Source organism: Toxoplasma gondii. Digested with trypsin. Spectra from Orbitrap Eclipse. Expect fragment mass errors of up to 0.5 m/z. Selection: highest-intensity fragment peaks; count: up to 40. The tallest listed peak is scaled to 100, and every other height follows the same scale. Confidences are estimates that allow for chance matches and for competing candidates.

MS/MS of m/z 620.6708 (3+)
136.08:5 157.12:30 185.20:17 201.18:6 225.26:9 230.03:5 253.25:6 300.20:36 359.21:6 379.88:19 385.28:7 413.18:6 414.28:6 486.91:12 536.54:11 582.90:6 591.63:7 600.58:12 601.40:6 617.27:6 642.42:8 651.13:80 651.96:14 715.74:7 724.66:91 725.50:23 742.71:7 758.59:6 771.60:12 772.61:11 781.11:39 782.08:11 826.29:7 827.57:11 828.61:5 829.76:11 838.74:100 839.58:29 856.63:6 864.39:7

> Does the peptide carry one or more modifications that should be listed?
The answer is no.

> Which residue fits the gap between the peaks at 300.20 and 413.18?
The match is leucine or isoleucine (L/I): gap 112.98, residue mass 113.08.

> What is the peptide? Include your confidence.
ALDLFTQVVDVSGRPSR 99%

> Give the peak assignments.
a2 or y1-H2O (157.12); b2 (185.20); b3 (300.20); y3 (359.21); y7 2+ (379.88); a4 (385.28); b4 (413.18); y9 2+ (486.91); y10 2+ (536.54); y11 2+ (600.58); y12 2+ (651.13); y13 2+ (724.66); y7 (758.59); y14 2+ (781.11); y15 2+ (838.74)

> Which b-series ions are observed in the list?
b2, b3 and b4.

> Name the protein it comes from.
Flavodoxin domain-containing protein (TGME49_249320, A0A125YFL0), residues 547 to 563.

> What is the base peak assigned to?
m/z 838.74: y15 2+, the last 15 residues (DLFTQVVDVSGRPSR), charge 2+.